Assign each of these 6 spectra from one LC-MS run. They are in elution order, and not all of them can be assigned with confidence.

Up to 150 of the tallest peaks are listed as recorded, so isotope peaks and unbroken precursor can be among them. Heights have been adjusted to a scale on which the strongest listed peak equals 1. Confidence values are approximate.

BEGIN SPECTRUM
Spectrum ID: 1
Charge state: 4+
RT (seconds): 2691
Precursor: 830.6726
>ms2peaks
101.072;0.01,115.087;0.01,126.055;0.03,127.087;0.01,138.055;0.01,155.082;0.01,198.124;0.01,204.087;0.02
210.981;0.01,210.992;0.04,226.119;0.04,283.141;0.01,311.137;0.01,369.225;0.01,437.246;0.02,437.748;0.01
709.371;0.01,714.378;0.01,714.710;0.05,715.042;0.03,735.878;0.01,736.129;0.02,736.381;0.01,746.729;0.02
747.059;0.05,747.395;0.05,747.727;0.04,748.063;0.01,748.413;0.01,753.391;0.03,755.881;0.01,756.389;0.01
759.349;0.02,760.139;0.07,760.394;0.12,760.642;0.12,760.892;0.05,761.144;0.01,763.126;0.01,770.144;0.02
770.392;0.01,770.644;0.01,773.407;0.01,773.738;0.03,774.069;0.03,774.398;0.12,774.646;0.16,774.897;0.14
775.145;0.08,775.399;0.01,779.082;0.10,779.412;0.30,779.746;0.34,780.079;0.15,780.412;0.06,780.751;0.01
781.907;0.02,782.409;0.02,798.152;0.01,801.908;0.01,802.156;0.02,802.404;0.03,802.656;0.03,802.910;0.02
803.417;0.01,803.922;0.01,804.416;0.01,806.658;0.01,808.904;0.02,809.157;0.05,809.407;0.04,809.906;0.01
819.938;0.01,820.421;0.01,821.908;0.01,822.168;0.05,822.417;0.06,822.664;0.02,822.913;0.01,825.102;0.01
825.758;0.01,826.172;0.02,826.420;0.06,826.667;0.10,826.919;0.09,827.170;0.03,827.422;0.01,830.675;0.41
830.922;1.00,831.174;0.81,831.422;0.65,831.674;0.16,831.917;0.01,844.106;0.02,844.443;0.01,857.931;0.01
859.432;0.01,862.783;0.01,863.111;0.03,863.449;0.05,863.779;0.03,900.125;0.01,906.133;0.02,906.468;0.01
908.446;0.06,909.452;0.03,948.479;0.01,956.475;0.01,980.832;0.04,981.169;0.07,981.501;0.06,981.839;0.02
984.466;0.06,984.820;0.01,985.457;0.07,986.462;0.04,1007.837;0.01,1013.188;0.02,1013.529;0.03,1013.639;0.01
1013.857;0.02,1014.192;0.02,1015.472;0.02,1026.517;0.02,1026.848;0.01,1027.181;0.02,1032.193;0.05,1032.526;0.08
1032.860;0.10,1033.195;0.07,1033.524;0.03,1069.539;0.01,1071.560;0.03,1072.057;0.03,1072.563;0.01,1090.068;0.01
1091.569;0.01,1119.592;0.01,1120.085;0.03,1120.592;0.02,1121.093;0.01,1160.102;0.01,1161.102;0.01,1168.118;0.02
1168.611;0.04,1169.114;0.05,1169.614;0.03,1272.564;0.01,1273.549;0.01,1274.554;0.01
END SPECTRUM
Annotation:
369.23 → y3
437.25 → y8++
1071.56 → y20++
714.71 → y20+++
1120.09 → y21++
747.06 → y21+++
1168.61 → y22++
779.41 → y22+++
825.10 → y23+++
844.11 → y24+++
863.11 → y25+++
948.48 → y27+++
980.83 → y28+++
1013.19 → y29+++
760.14 → y29++++
1032.19 → y30+++
774.40 → y30++++
226.12 → b2
283.14 → b3
984.47 → b10
857.93 → b17++
1160.10 → y22-NH3++
198.12 → a2
956.48 → a10
826.17 → parent-H2O++++
826.42 → parent-NH3++++
830.68 → parent++++
101.07 → Q immonium
437.75 → y8++ isotope
715.04 → y20+++ isotope
747.40 → y21+++ isotope
747.73 → y21+++ 2nd isotope
748.06 → y21+++ 3rd isotope
760.39 → y29++++ isotope
760.64 → y29++++ 2nd isotope
760.89 → y29++++ 3rd isotope
774.65 → y30++++ isotope
774.90 → y30++++ 2nd isotope
775.15 → y30++++ 3rd isotope
779.75 → y22+++ isotope
780.08 → y22+++ 2nd isotope
780.41 → y22+++ 3rd isotope
826.67 → parent-NH3++++ isotope
826.92 → parent-NH3++++ 2nd isotope
827.17 → parent-NH3++++ 3rd isotope
830.92 → parent++++ isotope
831.17 → parent++++ 2nd isotope
831.42 → parent++++ 3rd isotope
844.44 → y24+++ isotope
863.45 → y25+++ isotope
863.78 → y25+++ 2nd isotope
981.17 → y28+++ isotope
981.50 → y28+++ 2nd isotope
981.84 → y28+++ 3rd isotope
1013.53 → y29+++ isotope
1013.86 → y29+++ 2nd isotope
1014.19 → y29+++ 3rd isotope
1032.53 → y30+++ isotope
1032.86 → y30+++ 2nd isotope
1033.20 → y30+++ 3rd isotope
1072.06 → y20++ isotope
1072.56 → y20++ 2nd isotope
1120.59 → y21++ isotope
1121.09 → y21++ 2nd isotope
1169.11 → y22++ isotope
1169.61 → y22++ 2nd isotope
Best hit: PQGPPQQGGHPPPPQ(+0.98)GRPQGPPQQGGHPRPPR
Est. probability: 0.40
Other contenders: PQGPPQQGGHPPPPQGRPQGPPQQ(+0.98)GGHPRPPR, 0.15; PQGPPQQGGHPPPPQGRPQ(+0.98)GPPQQGGHPRPPR, 0.15; PQGPPQQGGHPPPPQGRPQGPPQ(+0.98)QGGHPRPPR, 0.15
Positional isomers that this scan does not fully resolve.

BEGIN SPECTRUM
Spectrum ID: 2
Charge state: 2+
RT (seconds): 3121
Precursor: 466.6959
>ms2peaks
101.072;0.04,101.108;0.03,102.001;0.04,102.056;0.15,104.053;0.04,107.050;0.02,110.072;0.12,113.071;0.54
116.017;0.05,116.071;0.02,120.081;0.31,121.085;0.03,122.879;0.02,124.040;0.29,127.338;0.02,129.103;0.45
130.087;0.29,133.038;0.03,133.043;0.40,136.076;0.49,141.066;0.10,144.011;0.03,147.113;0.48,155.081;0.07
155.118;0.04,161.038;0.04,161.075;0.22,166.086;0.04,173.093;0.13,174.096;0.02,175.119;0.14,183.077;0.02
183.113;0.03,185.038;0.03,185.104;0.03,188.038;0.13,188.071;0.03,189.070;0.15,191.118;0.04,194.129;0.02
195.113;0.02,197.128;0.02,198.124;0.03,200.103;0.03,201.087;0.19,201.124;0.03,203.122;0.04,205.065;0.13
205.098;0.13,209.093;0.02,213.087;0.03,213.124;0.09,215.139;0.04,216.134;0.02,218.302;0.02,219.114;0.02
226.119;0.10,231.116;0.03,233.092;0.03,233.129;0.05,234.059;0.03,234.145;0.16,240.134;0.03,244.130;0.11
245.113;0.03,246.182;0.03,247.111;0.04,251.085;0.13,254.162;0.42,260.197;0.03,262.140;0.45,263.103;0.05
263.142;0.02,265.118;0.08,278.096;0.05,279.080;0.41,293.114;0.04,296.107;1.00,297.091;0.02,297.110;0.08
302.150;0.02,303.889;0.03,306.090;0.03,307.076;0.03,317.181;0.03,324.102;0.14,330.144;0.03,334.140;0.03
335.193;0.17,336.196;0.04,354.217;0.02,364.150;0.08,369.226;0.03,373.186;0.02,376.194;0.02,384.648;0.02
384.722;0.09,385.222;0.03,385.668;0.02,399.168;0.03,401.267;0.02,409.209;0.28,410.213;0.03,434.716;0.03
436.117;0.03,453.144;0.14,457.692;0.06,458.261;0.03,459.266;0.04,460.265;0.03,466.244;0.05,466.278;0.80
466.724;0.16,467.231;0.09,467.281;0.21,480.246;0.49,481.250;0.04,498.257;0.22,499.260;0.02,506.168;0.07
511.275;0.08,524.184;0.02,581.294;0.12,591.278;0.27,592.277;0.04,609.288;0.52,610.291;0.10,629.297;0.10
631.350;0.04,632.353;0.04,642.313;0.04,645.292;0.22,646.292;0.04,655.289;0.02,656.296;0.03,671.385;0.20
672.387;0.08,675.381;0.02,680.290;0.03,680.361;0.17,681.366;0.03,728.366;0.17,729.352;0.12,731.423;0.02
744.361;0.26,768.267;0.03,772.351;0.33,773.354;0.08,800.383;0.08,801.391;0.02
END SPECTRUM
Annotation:
147.11 → y1
262.14 → y2
409.21 → y3
480.25 → y4
609.29 → y5
772.35 → y6
324.10 → b2
453.14 → b3
524.18 → b4
129.10 → y1-H2O
130.09 → y1-NH3
244.13 → y2-H2O
245.11 → y2-NH3
591.28 → y5-H2O
306.09 → b2-H2O
506.17 → b4-H2O
768.27 → b6-H2O
133.04 → a1
296.11 → a2
457.69 → parent-H2O++
173.09 → int. EA-CO
183.08 → int. EA-H2O
191.12 → int. AF-CO
201.09 → int. EA
219.11 → int. AF
263.10 → int. FD
265.12 → int. YE-CO
293.11 → int. YE
334.14 → int. AFD
364.15 → int. YEA
101.11 → K immonium
102.06 → E immonium
120.08 → F immonium
136.08 → Y immonium
121.09 → F immonium isotope
174.10 → int. EA-CO isotope
263.14 → y2 isotope
297.11 → a2 isotope
410.21 → y3 isotope
481.25 → y4 isotope
592.28 → y5-H2O isotope
610.29 → y5 isotope
773.35 → y6 isotope
Best hit: C(+57.02)YEAFDK
Est. probability: 0.99
Mods: carbamidomethylation on C1

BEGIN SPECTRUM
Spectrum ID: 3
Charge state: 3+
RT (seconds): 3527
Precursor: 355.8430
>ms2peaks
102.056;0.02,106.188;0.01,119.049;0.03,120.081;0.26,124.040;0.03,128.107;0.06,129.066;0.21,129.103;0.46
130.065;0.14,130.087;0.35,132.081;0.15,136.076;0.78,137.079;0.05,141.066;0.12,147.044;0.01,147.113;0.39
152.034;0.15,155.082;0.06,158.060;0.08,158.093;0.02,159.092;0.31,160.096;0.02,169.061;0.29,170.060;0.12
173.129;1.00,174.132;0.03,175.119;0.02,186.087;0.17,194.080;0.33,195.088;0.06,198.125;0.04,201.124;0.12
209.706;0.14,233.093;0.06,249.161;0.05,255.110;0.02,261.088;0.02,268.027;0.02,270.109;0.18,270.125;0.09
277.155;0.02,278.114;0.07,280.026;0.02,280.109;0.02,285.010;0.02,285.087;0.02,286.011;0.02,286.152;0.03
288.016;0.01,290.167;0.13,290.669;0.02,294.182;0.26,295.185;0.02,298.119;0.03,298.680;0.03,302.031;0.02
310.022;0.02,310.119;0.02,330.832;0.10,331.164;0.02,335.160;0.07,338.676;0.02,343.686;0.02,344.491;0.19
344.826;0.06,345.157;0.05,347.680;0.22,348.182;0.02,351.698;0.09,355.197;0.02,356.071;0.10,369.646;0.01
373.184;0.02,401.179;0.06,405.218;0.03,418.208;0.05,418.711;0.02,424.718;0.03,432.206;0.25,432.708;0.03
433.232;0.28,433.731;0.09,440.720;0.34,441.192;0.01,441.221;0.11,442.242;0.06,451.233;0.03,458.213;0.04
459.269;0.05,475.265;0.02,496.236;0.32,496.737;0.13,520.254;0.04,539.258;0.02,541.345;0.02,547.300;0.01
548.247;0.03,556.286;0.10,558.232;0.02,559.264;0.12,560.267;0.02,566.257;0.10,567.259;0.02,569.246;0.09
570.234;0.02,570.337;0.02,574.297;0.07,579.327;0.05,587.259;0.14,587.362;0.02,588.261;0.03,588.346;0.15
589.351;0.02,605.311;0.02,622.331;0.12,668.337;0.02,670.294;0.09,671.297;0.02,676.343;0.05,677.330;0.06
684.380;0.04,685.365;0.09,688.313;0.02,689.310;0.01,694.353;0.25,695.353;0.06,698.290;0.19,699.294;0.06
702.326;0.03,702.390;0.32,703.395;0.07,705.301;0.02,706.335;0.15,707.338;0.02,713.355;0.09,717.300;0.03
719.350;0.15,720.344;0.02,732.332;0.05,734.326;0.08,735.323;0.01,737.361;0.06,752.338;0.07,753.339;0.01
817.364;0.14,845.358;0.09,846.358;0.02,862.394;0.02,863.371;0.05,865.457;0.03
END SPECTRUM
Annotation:
147.11 → y1
294.18 → y2
579.33 → y4
290.17 → y4++
694.35 → y5
347.68 → y5++
440.72 → y6++
186.09 → b2
129.10 → y1-H2O
130.09 → y1-NH3
277.16 → y2-NH3
405.22 → y3-H2O
676.34 → y5-H2O
677.33 → y5-NH3
338.68 → y5-H2O++
432.21 → y6-NH3++
496.24 → y7-NH3++
169.06 → b2-NH3
158.09 → a2
401.18 → int. DRE
458.21 → int. WDR
548.25 → int. DREF
587.26 → int. WDRE
102.06 → E immonium
120.08 → F immonium
159.09 → W immonium
160.10 → W immonium isotope
290.67 → y4++ isotope
295.19 → y2 isotope
348.18 → y5++ isotope
432.71 → y6-NH3++ isotope
441.22 → y6++ isotope
496.74 → y7-NH3++ isotope
588.26 → int. WDRE isotope
695.35 → y5 isotope
Best hit: GQWDREFK
Est. probability: 0.99
Mods: none

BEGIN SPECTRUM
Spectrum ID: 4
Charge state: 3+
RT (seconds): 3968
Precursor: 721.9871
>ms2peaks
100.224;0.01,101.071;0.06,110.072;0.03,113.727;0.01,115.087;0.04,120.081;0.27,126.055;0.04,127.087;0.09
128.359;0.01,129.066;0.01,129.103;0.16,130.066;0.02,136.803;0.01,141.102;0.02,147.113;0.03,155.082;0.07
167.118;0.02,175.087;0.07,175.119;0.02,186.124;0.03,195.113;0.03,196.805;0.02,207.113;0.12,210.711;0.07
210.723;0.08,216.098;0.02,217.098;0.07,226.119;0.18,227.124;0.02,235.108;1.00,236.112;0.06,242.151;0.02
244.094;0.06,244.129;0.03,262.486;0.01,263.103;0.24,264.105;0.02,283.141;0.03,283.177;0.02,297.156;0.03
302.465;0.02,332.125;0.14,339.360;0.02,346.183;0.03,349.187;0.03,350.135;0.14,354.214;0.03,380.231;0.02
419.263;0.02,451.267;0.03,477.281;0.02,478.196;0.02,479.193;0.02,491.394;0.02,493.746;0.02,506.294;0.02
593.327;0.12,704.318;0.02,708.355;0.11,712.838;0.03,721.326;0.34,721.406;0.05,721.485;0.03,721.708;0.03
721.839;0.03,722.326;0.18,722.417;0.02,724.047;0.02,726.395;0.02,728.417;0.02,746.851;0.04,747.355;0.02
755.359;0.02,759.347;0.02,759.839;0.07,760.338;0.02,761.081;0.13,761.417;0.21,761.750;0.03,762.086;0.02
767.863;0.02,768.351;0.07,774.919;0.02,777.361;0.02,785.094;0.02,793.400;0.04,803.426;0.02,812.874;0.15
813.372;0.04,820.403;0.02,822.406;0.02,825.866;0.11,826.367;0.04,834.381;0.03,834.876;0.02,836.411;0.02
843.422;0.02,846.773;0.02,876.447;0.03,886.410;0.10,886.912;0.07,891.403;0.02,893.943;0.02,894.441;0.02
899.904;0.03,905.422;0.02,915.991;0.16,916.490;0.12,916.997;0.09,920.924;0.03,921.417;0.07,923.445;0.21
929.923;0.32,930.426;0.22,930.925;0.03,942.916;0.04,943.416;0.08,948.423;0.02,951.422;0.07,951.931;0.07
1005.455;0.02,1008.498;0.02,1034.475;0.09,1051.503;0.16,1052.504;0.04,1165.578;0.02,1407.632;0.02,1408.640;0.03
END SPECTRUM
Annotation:
147.11 → y1
419.26 → y4
506.29 → y5
593.33 → y6
708.36 → y7
836.41 → y8
923.45 → y9
712.84 → y13++
834.38 → y15++
951.42 → y17++
263.10 → b2
350.14 → b3
129.10 → y1-H2O
1034.48 → y10-H2O
1407.63 → y13-NH3
704.32 → y13-NH3++
767.86 → y14-H2O++
768.35 → y14-NH3++
825.87 → y15-NH3++
942.92 → y17-NH3++
332.13 → b3-H2O
479.19 → b4-H2O
235.11 → a2
186.12 → int. GK
216.10 → int. QS
244.09 → int. DQ
478.20 → int. SFDQ
101.07 → Q immonium
120.08 → F immonium
236.11 → a2 isotope
264.11 → b2 isotope
826.37 → y15-NH3++ isotope
834.88 → y15++ isotope
951.93 → y17++ isotope
1408.64 → y13-NH3 isotope
Best hit: DFSFDQSERQ(+0.98)SQDSSSGKK
Est. probability: 0.80
Other contenders: DFSFDQ(+0.98)SERQSQDSSSGKK, 0.10; DFSFDQSER(+0.98)QSQDSSSGKK, 0.05
Positional isomers that this scan does not fully resolve.

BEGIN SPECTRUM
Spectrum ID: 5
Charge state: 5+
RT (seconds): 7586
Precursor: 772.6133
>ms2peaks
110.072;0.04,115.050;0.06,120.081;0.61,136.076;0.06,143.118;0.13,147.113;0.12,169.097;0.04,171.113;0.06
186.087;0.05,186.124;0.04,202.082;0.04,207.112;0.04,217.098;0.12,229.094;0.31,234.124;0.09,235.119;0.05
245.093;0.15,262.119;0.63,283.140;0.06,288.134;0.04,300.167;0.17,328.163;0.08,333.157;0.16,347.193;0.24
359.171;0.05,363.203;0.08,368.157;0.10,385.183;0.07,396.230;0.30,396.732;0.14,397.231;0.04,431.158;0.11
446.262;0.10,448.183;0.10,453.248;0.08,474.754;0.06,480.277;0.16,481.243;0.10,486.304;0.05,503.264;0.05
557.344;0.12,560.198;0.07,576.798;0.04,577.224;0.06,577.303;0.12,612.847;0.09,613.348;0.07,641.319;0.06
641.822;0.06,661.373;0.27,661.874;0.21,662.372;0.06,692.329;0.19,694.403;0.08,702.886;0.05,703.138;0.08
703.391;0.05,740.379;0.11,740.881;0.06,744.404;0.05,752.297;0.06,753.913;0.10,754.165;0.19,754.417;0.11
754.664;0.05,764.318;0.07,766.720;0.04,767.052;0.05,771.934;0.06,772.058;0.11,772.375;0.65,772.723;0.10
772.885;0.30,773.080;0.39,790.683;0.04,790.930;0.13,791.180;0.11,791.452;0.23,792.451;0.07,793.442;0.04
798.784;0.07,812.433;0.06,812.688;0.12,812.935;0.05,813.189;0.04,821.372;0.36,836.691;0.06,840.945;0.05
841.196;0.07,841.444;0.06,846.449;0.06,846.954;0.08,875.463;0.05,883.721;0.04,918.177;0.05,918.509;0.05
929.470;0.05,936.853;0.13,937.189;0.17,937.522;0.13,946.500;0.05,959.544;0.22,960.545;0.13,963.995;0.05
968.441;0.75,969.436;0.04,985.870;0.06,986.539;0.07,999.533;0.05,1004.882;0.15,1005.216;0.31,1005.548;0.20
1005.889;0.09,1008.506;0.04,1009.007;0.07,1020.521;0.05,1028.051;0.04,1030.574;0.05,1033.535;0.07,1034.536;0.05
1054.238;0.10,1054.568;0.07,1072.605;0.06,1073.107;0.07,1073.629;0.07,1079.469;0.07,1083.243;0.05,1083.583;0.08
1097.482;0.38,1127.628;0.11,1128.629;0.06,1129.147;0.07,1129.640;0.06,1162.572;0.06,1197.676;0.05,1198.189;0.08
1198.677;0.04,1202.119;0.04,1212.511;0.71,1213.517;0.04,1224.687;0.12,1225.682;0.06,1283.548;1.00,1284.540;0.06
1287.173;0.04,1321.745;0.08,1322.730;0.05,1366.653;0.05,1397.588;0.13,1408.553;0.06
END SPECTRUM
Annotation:
486.30 → y4
557.34 → y5
694.40 → y6
791.45 → y7
396.23 → y7++
959.54 → y9
480.28 → y9++
1030.57 → y10
1127.63 → y11
1224.69 → y12
612.85 → y12++
1321.75 → y13
661.37 → y13++
1072.61 → y20++
1129.15 → y21++
1197.68 → y22++
798.78 → y22+++
936.85 → y27+++
985.87 → y28+++
1004.88 → y29+++
115.05 → b2
229.09 → b3
328.16 → b4
385.18 → b5
846.45 → b25+++
999.53 → b30+++
368.16 → b5-NH3
481.24 → b6-NH3
300.17 → a4
202.08 → int. GGS
262.12 → int. GFG
363.20 → int. PPPA
110.07 → H immonium
120.08 → F immonium
396.73 → y7++ isotope
397.23 → y7++ 2nd isotope
613.35 → y12++ isotope
661.87 → y13++ isotope
662.37 → y13++ 2nd isotope
792.45 → y7 isotope
937.19 → y27+++ isotope
937.52 → y27+++ 2nd isotope
960.55 → y9 isotope
1005.22 → y29+++ isotope
1005.55 → y29+++ 2nd isotope
1005.89 → y29+++ 3rd isotope
1073.11 → y20++ isotope
1128.63 → y11 isotope
1129.64 → y21++ isotope
1225.68 → y12 isotope
Best hit: GGNVGINSFGFGGSNVHIILRPNTQPPPAPAPHATLPR with an M+1 precursor
Est. probability: 0.55
Other contenders: GGNVGIN(+0.98)SFGFGGSNVHIILRPNTQPPPAPAPHATLPR, 0.15; GGNVGINSFGFGGSN(+0.98)VHIILRPNTQPPPAPAPHATLPR, 0.15

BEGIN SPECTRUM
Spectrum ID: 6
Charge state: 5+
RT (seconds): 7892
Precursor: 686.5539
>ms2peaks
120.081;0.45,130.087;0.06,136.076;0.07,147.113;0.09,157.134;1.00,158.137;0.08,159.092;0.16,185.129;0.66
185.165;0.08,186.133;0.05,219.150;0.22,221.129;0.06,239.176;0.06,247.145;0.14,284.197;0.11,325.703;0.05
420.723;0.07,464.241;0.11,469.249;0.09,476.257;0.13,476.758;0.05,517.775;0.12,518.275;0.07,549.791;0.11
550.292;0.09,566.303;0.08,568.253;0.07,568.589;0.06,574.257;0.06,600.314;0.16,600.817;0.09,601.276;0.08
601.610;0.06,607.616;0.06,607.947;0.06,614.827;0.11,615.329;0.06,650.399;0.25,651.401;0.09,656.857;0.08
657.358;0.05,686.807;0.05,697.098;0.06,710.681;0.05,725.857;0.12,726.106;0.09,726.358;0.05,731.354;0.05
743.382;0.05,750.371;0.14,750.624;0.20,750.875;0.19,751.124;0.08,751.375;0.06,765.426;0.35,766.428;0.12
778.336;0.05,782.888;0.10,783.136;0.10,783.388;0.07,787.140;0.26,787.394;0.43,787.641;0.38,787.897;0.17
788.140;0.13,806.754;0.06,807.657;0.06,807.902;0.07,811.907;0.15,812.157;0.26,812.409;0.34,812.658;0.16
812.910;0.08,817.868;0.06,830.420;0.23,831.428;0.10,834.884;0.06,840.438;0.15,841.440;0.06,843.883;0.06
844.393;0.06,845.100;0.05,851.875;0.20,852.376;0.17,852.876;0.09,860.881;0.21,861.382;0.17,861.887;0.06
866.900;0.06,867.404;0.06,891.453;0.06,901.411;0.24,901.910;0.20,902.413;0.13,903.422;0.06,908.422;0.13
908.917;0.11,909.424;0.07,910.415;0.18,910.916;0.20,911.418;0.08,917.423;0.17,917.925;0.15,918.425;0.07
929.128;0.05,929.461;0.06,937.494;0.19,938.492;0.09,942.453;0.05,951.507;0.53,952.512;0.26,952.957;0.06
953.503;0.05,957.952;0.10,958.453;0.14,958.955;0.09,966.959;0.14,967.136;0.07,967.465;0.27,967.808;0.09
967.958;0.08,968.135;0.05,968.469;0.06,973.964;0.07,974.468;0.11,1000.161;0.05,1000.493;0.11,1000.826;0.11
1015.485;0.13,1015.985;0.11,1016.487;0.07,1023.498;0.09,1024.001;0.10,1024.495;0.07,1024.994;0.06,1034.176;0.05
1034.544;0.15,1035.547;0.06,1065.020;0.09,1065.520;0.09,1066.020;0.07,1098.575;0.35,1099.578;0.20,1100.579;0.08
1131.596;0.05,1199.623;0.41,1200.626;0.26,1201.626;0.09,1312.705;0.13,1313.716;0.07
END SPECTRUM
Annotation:
147.11 → y1
650.40 → y5
325.70 → y5++
765.43 → y6
951.51 → y7
476.26 → y7++
1098.58 → y8
549.79 → y8++
1199.62 → y9
600.31 → y9++
1312.71 → y10
656.86 → y10++
806.75 → y22+++
845.10 → y23+++
967.14 → y26+++
1000.16 → y27+++
185.13 → b2
284.20 → b3
130.09 → y1-NH3
157.13 → a2
120.08 → F immonium
136.08 → Y immonium
159.09 → W immonium
158.14 → a2 isotope
186.13 → b2 isotope
476.76 → y7++ isotope
550.29 → y8++ isotope
600.82 → y9++ isotope
651.40 → y5 isotope
657.36 → y10++ isotope
766.43 → y6 isotope
952.51 → y7 isotope
1000.49 → y27+++ isotope
1000.83 → y27+++ 2nd isotope
1099.58 → y8 isotope
1100.58 → y8 2nd isotope
1200.63 → y9 isotope
1201.63 → y9 2nd isotope
1313.72 → y10 isotope
Best hit: ALVFVDNHDNQRGHGAGGASILTFWDARLYK
Est. probability: 0.90
Mods: none

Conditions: Taxon: Homo sapiens. Conditions of this sample: material: stimulated saliva; extract: LysC and trypsin digest; method: nano-LC C18 reversed phase, Q Exactive HF, top12 DDA HCD. Protein cleavage by trypsin. The fragments were produced by HCD.